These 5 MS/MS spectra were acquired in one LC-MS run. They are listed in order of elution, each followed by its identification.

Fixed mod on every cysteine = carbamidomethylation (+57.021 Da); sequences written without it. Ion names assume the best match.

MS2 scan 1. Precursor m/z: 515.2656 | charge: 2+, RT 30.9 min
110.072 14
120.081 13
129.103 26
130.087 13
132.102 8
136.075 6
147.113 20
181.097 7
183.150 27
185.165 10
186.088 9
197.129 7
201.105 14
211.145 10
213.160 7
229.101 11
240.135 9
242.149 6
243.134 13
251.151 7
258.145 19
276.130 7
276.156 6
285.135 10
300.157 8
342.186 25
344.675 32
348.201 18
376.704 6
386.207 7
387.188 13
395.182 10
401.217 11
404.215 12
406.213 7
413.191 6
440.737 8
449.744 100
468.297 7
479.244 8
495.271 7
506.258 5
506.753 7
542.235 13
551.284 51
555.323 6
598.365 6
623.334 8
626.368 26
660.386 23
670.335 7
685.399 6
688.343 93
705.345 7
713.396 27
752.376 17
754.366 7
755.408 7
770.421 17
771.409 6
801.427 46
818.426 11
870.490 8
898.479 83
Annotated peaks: 110.072: imm H, 120.081: imm F, 129.103: y1-H2O+, 130.087: y1-NH3+, 147.113: y1+, 183.150: internal PI-CO, 201.105: a2+, 211.145: internal PI, 229.101: b2+, 251.151: internal IH, 258.145: y2-H2O+, 276.156: y2+, 285.135: internal HF, 342.186: b3+, 344.675: y5++, 348.201: internal PIH, 386.207: y3-H2O+, 387.188: y3-NH3+, 401.217: y6++, 404.215: y3+, 413.191: internal HFQ, 440.737: y7-H2O++, 449.744: y7++, 479.244: b4+, 495.271: internal PIHF, 506.258: precursor-H2O++, 506.753: precursor-NH3++, 542.235: internal HFQE, 551.284: y4+, 623.334: internal PIHFQ, 670.335: y5-H2O+, 688.343: y5+, 752.376: internal PIHFQE, 754.366: b6+, 801.427: y6+, 898.479: y7+
Match: MPIHFQEK (99%)

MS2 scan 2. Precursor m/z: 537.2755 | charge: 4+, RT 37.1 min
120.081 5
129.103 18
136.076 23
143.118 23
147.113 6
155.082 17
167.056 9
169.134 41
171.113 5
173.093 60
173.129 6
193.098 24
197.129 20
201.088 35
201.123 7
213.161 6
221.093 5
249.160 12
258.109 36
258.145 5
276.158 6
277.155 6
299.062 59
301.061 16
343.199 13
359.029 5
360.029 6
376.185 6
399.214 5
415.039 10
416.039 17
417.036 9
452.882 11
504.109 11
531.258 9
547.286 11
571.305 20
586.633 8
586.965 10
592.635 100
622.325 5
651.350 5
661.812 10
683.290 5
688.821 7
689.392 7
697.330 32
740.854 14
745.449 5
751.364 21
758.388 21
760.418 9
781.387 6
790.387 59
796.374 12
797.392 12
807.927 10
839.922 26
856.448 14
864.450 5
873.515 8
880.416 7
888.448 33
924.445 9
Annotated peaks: 129.103: y1-H2O+, 143.118: internal GL-CO, 147.113: y1+, 169.134: internal PV-CO, 171.113: internal GL, 173.093: a2+, 173.129: internal VT-CO, 197.129: internal PV, 201.088: b2+, 201.123: internal VT, 258.109: b3+, 258.145: y2-H2O+, 276.158: y2+, 376.185: y6++, 592.635: y15+++, 622.325: y5+, 740.854: y12++, 751.364: y6+, 758.388: y13-CH4SO++, 781.387: y13-H2O++, 790.387: y13++, 807.927: y14-CH4SO++, 839.922: y14++, 856.448: y15-CH4SO++, 880.416: y7+, 888.448: y15++
Match: AEGLPVVTREDVEEAM[+15.9949]KEK (99%)

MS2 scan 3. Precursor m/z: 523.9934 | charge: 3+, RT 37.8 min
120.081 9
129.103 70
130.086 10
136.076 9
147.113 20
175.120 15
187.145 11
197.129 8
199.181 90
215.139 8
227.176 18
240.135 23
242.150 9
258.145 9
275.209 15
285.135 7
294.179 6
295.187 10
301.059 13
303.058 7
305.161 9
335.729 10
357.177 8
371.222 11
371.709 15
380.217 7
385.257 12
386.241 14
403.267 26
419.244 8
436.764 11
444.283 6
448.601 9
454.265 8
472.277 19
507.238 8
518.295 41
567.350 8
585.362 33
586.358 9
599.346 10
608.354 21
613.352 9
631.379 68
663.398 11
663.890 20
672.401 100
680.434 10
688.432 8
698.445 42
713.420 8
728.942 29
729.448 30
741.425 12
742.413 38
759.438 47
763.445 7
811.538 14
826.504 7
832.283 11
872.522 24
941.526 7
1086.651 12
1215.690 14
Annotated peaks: 129.103: y1-H2O+, 130.086: y1-NH3+, 147.113: y1+, 187.145: internal TL-CO, 197.129: internal TL-H2O, 199.181: a2+, 215.139: internal TL, 227.176: b2+, 240.135: internal KE-H2O, 242.150: internal LQ, 258.145: internal KE, 275.209: y2+, 357.177: internal QLD, 371.709: y6-NH3++, 385.257: y3-H2O+, 386.241: y3-NH3+, 403.267: y3+, 436.764: y7++, 448.601: y11+++, 472.277: internal IKET, 518.295: y4+, 567.350: b5-H2O+, 585.362: b5+, 599.346: y10-H2O++, 608.354: y10++, 631.379: y5+, 663.398: y11-H2O++, 663.890: y11-NH3++, 672.401: y11++, 680.434: b6-H2O+, 698.445: b6+, 728.942: y12++, 729.448: y12++ isotope, 741.425: y6-H2O+, 742.413: y6-NH3+, 759.438: y6+, 811.538: b7+, 872.522: y7+, 1086.651: y9+, 1215.690: y10+
Match: IIKETLLQLDQKK (99%)

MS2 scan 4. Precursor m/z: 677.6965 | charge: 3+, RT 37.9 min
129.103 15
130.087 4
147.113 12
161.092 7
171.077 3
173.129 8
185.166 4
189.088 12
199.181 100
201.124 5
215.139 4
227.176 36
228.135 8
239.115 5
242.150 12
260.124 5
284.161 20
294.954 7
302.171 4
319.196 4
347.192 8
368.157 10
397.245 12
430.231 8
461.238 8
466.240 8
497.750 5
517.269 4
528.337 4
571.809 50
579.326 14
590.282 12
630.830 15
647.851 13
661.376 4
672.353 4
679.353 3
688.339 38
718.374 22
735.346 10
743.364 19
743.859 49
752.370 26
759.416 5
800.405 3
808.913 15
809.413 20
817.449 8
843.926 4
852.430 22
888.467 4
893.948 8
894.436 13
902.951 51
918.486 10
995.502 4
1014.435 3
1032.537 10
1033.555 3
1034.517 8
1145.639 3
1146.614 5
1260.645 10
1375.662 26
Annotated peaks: 129.103: y1-H2O+, 130.087: y1-NH3+, 147.113: y1+, 161.092: internal TS-CO, 171.077: internal TS-H2O, 173.129: internal SL-CO, 189.088: internal TS, 199.181: a2+, 201.124: internal SL, 215.139: internal IT, 227.176: b2+, 228.135: internal IN, 242.150: internal LQ, 284.161: internal ITS-H2O, 302.171: internal ITS, 347.192: y3+, 397.245: b4-H2O+, 430.231: internal TSLQ, 461.238: y4+, 528.337: b5+, 590.282: y5+, 630.830: y11++, 688.339: y12++, 718.374: y6+, 743.364: y13-H2O++, 743.859: y13-NH3++, 752.370: y13++, 800.405: y7-NH3+, 808.913: y14++, 809.413: y14++ isotope, 817.449: y7+, 843.926: y15-NH3++, 852.430: y15++, 893.948: y16-H2O++, 894.436: y16-NH3++, 902.951: y16++, 918.486: y8+, 1032.537: y9+, 1260.645: y11+, 1375.662: y12+
Match: LITSLQN[+0.9840]DINTVKENAEK (98%)

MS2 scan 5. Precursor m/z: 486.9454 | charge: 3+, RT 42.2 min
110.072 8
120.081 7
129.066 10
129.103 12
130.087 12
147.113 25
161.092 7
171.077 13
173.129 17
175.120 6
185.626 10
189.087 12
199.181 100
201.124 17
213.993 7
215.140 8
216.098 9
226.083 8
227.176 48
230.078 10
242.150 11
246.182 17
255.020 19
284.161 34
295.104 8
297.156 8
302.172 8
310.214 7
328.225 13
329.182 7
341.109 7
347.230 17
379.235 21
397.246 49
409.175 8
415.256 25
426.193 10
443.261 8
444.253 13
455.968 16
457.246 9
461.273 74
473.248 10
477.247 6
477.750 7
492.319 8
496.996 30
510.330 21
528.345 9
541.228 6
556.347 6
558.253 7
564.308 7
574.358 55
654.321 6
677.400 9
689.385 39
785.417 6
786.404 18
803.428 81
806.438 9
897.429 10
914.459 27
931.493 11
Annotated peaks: 129.103: y1-H2O+, 130.087: y1-NH3+, 147.113: y1+, 161.092: internal TS-CO, 171.077: internal TS-H2O, 173.129: internal SL-CO, 189.087: internal TS, 199.181: a2+, 201.124: internal SL, 215.140: internal IT, 216.098: internal NT, 227.176: b2+, 230.078: internal ND, 242.150: internal LQ, 246.182: y2+, 284.161: internal ITS-H2O, 302.172: internal ITS, 310.214: b3-H2O+, 328.225: b3+, 329.182: internal SLQ, 347.230: y3+, 397.246: b4-H2O+, 415.256: b4+, 443.261: y4-H2O+, 457.246: y8-H2O++, 461.273: y4+, 510.330: b5-H2O+, 528.345: b5+, 556.347: y5-H2O+, 574.358: y5+, 689.385: y6+, 785.417: y7-H2O+, 786.404: y7-NH3+, 803.428: y7+, 914.459: y8-NH3+, 931.493: y8+
Match: LITSLQNDINTVK (99%)

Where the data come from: The sample material stems from Homo sapiens. Cleaved with trypsin. Which fragmentation method? HCD.